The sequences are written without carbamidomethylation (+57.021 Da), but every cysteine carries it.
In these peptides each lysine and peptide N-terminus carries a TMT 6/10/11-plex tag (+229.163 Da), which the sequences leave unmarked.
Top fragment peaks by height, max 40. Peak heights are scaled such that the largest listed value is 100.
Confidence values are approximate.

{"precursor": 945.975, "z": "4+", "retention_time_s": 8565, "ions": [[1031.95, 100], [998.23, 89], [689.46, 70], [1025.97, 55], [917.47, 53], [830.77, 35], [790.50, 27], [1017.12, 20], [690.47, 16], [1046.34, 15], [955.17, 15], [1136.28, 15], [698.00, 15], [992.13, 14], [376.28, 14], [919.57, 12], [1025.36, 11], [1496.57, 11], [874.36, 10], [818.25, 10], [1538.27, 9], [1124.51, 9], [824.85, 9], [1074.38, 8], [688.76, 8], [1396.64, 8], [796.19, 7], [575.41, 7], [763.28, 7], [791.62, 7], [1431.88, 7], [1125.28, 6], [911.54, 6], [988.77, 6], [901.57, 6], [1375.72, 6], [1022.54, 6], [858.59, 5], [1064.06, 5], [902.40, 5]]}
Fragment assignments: {"376.28": "y1 +K", "689.46": "y4 +PTD", "790.50": "y5 +T", "919.57": "y6 +E", "1074.38": "y15(2+)", "1124.51": "y16(2+) +T", "796.19": "y17(3+) +H", "988.77": "y22(3+)", "1396.64": "b10", "1046.34": "b14(2+)", "698.00": "b14(3+)", "763.28": "b16(3+) +PV", "830.77": "b18(3+) +SD", "874.36": "b19(3+) +M", "917.47": "b20(3+) +E", "1431.88": "b21(2+) +L", "955.17": "b21(3+)", "1496.57": "b22(2+) +E", "998.23": "b22(3+)", "1031.95": "b23(3+) +T", "1136.28": "b26(3+) +PTD", "901.57": "y6-18", "858.59": "b13-18(2+)", "818.25": "b12(2+) or b5", "690.47": "y4 13C", "791.62": "y5 13C"}
Best hit: MVDENCVGFDHTVKPVSDMELETPTDK
Certainty: 99%
Runners-up: none in contention
PTMs: only the fixed ones
Formula: C154[13C]12H265N36[15N]3O54S3
Calculated monoisotopic mass: 3779.8665 Da
Cleavages seen: 13 of 26
Source protein: Multifunctional protein CAD (CAD, P27708)
Protein's organism: Homo sapiens

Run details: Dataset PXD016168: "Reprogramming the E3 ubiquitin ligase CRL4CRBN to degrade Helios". The sample derives from Homo sapiens. Sample conditions: run type: fraction series; strain: Jurkat; material: cells; health: T-cell acute lymphoblastic leukemia cell line; time: 4 hours; tmt channels: vehicle (DMSO) x3, ALV1 1 µM, ALV2 1 µM; fraction: 19. Enzyme used for proteolysis: trypsin. MS/MS on Orbitrap Fusion Lumos, fragmentation by CID. Fragments were measured at unit resolution, so match them within 0.5 m/z.